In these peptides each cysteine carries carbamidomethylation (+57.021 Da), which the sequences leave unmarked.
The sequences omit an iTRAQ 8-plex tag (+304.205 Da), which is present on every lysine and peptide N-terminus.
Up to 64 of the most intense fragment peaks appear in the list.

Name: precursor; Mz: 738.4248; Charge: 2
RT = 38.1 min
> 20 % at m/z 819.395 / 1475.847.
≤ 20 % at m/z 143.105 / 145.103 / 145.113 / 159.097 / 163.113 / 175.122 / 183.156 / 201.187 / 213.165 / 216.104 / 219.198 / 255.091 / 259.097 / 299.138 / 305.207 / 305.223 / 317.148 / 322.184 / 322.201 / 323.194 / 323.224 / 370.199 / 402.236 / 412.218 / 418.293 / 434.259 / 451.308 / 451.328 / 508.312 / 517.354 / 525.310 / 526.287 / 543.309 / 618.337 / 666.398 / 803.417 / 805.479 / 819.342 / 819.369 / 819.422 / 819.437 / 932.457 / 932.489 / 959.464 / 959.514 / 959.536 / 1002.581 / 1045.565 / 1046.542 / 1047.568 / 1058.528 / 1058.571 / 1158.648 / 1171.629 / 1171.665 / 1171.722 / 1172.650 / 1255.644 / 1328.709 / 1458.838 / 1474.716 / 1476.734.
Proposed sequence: LVQNVSGWLR, probability 90%
PTMs: only the fixed ones
Calculated monoisotopic mass: 1474.8563 Da
Matched intensity: 11%
Backbone bonds with an ion: 4 of 9
Observed mass: 1474.835 Da
Labelled peaks:
- y5, 618.337
- y8, 959.514
- y9, 1058.571
- b1, 418.293
- b7, 1002.581
- b8-NH3, 1171.629

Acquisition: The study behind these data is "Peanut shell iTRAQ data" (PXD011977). The sample is from Arachis hypogaea. Recorded for this sample: run type: fraction series; material: shell; extract: high-pH reversed-phase peptide fraction; itraq channels: mixed treatment conditions. Proteolysis: trypsin. The measurements were made on TripleTOF 5600.